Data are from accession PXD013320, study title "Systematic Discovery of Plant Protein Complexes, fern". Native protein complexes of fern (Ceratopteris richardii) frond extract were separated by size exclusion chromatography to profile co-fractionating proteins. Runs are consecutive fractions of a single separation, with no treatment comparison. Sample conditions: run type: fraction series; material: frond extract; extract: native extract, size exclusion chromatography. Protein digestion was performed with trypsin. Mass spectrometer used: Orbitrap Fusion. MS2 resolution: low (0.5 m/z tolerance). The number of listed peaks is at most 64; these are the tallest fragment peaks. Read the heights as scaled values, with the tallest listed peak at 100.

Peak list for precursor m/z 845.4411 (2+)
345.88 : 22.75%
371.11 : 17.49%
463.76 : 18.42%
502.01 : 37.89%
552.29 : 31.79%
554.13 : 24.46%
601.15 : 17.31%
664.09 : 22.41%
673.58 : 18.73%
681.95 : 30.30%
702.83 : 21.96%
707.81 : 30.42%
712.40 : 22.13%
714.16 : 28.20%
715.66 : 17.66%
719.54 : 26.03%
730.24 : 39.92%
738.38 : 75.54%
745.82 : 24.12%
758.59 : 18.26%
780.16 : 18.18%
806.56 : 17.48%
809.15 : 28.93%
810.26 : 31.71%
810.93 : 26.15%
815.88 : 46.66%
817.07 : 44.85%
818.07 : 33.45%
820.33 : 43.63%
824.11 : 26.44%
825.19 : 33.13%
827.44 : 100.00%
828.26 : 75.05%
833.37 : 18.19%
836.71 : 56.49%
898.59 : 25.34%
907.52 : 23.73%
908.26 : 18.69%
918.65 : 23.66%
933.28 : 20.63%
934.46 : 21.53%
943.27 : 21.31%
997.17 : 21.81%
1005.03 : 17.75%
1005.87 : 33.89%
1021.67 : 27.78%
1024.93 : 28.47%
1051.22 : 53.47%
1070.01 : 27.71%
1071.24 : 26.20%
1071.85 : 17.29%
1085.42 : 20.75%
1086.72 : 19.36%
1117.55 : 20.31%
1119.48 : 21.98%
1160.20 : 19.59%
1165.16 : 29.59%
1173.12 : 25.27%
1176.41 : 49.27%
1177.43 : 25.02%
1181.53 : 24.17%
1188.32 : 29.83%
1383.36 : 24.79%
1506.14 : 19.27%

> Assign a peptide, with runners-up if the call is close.
ITLSVGNSTSEVNVNR
Probability correct: 0.99

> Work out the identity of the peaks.
mz,ion
502.01,y4
601.15,y5 +V
730.24,y6 +E
1119.48,y10
1176.41,y11 +G
681.95,y13^2+ +SV
738.38,y14^2+ +L
1188.32,b12
371.11,y3-NH3
943.27,b10-NH3
1177.43,y11 isotope

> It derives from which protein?
Aspartyl aminopeptidase (KP509_11G002600, A0A8T2TUZ0), residues 327 to 342.